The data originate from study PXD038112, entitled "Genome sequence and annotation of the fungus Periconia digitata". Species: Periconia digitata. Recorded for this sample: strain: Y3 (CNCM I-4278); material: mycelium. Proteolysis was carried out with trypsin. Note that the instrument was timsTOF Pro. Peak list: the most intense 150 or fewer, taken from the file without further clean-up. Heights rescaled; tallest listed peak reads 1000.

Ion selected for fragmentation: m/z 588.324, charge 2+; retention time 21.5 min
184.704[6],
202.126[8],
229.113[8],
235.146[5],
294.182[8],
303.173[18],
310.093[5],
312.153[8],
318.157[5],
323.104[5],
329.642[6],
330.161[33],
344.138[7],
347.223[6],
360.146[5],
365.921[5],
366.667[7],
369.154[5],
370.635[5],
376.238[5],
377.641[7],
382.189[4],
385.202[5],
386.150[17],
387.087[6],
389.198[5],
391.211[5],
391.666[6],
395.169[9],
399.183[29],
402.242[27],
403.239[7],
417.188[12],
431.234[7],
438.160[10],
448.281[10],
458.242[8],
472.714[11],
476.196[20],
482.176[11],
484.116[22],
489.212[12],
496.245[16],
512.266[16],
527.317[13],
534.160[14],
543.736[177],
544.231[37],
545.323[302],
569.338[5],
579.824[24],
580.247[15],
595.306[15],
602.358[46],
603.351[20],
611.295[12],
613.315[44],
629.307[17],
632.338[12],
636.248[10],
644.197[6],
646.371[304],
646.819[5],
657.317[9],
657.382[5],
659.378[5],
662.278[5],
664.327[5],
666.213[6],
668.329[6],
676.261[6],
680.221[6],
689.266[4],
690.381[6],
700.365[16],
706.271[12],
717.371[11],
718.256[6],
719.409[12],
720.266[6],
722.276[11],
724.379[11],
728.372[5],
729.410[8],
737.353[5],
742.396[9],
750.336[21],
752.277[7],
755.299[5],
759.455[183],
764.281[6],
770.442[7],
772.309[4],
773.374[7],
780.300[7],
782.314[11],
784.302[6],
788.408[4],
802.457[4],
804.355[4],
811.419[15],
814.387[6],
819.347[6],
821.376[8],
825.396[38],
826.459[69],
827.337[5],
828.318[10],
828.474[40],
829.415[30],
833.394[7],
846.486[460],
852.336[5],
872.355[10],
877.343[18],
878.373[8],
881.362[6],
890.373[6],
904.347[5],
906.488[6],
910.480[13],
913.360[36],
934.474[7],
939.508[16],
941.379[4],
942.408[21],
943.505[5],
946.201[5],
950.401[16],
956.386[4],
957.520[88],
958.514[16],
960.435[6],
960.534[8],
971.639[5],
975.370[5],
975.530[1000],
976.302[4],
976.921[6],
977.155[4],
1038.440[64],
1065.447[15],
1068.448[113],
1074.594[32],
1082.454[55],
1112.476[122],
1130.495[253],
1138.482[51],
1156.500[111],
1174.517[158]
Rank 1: TVESLTPTLSK
Confidence in the match: confident, 99%
Calculated mass: 1174.6445 Da
Share of listed intensity explained: 52%
Cleavages seen: 8 of 10
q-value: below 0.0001
Protein match: Phosphoinositide phospholipase C (PDIGIT_LOCUS5144, A0A9W4U9U6)
Organism: Periconia digitata
Neutral mass: 1174.633 Da
Matched peaks:
- y9, 975.53
- y8, 846.49
- y6, 646.37
- y5, 545.32
- y7, 759.46
- y9-H2O, 957.52
- b6-H2O, 613.32
- y8-H2O, 828.47
- b3, 330.16
- y10, 1074.59
- b8, 829.42
- b4-H2O, 399.18
- b5-H2O, 512.27
- b8-H2O, 811.42
- y5-H2O, 527.32
- b3-H2O, 312.15
- y3, 347.22
- b7, 728.37